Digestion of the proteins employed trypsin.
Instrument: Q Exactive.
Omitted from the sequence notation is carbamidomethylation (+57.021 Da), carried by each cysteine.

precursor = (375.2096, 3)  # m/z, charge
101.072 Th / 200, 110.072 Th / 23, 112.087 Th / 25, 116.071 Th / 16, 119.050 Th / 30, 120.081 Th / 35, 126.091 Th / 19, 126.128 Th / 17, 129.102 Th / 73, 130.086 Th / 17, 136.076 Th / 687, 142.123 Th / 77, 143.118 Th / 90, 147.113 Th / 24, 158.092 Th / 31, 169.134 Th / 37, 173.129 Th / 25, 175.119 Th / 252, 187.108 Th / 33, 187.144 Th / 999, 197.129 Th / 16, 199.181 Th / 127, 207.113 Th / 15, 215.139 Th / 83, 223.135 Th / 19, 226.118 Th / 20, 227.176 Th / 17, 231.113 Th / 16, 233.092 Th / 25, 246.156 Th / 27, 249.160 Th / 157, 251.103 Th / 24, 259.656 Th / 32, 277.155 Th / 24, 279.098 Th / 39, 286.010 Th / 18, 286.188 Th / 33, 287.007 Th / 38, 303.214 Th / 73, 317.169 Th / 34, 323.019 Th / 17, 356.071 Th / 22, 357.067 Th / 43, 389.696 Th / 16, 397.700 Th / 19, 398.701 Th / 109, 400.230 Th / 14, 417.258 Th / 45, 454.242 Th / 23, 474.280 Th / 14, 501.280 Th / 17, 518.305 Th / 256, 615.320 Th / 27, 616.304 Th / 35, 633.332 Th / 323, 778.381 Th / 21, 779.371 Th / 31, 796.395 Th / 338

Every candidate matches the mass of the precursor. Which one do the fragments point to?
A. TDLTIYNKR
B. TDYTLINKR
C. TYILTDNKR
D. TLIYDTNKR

Select D (TLIYDTNKR). b and y ions matched to peaks: 3 for A, 3 for B, 5 for C and 10 for D.

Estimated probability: 0.99
Peak annotations:
187.144: a2
136.076: imm. Y
796.395: y6
633.332: y5
518.305: y4
175.119: y1
249.160: internal IY-CO
199.181: internal LI-CO
398.701: y6^2+
215.139: b2
303.214: y2
417.258: y3
279.098: internal YD
616.304: y5-NH3
317.169: y5^2+
286.188: y2-NH3
259.656: y4^2+
158.092: y1-NH3
779.371: y6-NH3
615.320: y5-H2O
112.087: imm. R-NH3
251.103: internal YD-CO
277.155: internal IY
778.381: y6-H2O
501.280: y4-NH3
227.176: internal LI
197.129: b2-H2O
389.696: y6-H2O^2+
400.230: y3-NH3